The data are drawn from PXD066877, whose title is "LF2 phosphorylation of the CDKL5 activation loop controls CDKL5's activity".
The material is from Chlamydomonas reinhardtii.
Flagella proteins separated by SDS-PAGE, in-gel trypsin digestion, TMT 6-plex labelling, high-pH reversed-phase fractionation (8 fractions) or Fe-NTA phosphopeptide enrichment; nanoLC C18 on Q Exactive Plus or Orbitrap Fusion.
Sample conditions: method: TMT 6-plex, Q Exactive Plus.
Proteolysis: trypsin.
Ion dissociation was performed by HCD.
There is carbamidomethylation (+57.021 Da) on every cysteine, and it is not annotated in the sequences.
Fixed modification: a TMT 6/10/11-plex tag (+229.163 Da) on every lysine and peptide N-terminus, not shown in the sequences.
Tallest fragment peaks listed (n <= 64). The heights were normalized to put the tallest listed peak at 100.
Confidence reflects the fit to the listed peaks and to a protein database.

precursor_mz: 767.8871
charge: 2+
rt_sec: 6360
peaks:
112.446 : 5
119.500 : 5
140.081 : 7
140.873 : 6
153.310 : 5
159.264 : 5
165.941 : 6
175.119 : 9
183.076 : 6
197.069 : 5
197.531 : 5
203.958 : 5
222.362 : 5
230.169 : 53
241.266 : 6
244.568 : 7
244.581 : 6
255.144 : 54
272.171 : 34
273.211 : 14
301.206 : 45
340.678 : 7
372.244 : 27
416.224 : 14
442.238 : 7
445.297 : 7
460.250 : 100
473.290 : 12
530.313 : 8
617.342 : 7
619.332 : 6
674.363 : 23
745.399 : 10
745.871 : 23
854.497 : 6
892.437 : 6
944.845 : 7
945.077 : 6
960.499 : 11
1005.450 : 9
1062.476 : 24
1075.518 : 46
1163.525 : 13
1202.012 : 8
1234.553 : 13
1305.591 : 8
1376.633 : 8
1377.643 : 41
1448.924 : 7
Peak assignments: {"y1": 175.119, "y2": 272.171, "y4": 460.250, "y11": 1005.450, "y12": 1062.476, "y13": 1163.525, "y14": 1234.553, "b1": 301.206, "b2": 372.244, "b3": 473.290, "b4": 530.313, "b5": 617.342, "b6": 674.363, "b7": 745.399, "b10": 960.499, "b11": 1075.518, "y2-NH3": 255.144, "y4-H2O": 442.238, "a1": 273.211, "a3": 445.297, "tag ion": 230.169}
Possible sequences:
1. AATGSGAGSADSTPR - near certain, 99%
Modifications: only the fixed ones
Elemental formula: C58[13C]4H104N19[15N]O25
Calculated mass: 1533.7586 Da
Precursor mass error: +0.7 ppm
Matched intensity: 69%
Bonds covered: 11 of 14
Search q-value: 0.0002
From protein: Cyclic nucleotide-binding domain-containing protein (CHLRE_07g354650v5, A0A2K3DLJ1)
Protein positions: 637-651
Precursor neutral mass: 1533.760 Da